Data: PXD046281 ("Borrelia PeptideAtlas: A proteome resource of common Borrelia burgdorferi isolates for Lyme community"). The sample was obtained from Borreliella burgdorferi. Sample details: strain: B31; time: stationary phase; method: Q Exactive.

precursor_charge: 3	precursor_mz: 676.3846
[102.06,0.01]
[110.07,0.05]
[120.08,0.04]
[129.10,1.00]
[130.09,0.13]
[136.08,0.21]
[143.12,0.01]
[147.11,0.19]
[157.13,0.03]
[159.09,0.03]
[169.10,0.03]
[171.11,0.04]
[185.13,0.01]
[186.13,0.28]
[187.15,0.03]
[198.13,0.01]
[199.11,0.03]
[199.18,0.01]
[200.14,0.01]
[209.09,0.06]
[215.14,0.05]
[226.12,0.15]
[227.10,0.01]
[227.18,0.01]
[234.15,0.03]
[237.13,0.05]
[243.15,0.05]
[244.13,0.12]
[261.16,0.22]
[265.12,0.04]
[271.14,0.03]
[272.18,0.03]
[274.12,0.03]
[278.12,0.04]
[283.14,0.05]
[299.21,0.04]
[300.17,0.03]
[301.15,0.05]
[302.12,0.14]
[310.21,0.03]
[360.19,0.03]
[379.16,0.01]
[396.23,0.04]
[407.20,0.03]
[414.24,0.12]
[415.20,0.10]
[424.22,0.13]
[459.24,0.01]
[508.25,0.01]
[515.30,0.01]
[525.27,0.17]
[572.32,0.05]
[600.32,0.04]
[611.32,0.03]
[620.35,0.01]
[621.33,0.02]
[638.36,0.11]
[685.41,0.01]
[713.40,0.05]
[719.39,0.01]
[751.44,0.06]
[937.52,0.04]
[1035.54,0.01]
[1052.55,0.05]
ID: not identified